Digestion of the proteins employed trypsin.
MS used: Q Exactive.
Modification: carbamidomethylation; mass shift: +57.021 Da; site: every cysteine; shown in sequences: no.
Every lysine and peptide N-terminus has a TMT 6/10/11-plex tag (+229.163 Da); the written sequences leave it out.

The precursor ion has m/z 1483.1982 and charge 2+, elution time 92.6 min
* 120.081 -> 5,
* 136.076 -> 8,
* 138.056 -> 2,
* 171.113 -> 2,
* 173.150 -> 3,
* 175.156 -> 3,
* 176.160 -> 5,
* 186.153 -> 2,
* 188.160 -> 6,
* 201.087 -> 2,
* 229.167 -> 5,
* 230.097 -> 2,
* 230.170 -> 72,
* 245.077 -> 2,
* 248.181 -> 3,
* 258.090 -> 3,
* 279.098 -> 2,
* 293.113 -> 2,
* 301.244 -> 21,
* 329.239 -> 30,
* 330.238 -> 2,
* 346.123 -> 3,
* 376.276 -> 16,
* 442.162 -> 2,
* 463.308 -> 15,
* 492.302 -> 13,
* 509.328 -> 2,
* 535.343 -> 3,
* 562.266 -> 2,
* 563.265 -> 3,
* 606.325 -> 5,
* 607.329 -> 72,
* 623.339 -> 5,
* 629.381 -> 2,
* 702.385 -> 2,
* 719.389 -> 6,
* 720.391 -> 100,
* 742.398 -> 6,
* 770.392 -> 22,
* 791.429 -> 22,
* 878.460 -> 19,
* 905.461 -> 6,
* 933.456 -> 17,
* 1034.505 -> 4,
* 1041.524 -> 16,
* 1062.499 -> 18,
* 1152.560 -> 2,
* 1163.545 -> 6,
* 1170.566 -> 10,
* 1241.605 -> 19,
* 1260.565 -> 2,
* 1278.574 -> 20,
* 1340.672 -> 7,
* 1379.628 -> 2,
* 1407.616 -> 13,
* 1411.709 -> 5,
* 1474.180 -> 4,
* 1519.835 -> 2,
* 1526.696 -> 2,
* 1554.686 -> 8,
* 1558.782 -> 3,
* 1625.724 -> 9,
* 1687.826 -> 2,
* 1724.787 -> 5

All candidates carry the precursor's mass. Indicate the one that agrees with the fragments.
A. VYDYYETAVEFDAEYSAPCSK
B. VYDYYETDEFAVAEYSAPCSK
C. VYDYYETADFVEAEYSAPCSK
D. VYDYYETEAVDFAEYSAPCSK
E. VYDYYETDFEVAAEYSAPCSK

VYDYYETDEFAVAEYSAPCSK, listed as B.

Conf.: confident
Peak assignments:
- 376.276: y1
- 463.308: y2
- 623.339: y3
- 720.391: y4
- 791.429: y5
- 878.460: y6
- 1041.524: y7
- 1170.566: y8
- 1241.605: y9
- 1340.672: y10
- 1411.709: y11
- 1558.782: y12
- 1687.826: y13
- 329.239: b1
- 492.302: b2
- 607.329: b3
- 770.392: b4
- 933.456: b5
- 1062.499: b6
- 1163.545: b7
- 1278.574: b8
- 1407.616: b9
- 1554.686: b10
- 1625.724: b11
- 1724.787: b12
- 702.385: y4-H2O
- 1152.560: y8-H2O
- 1260.565: b8-H2O
- 301.244: a1
- 742.398: a4
- 905.461: a5
- 1034.505: a6
- 1379.628: a9
- 1526.696: a10
- 1474.180: precursor-H2O++
- 171.113: AV internal
- 201.087: AE internal
- 230.097: PC-CO internal
- 245.077: DE internal
- 258.090: PC internal
- 279.098: YD internal
- 293.113: YE internal
- 346.123: ETD internal
- 442.162: YDY internal
- 120.081: imm F
- 136.076: imm Y
- 230.170: tag ion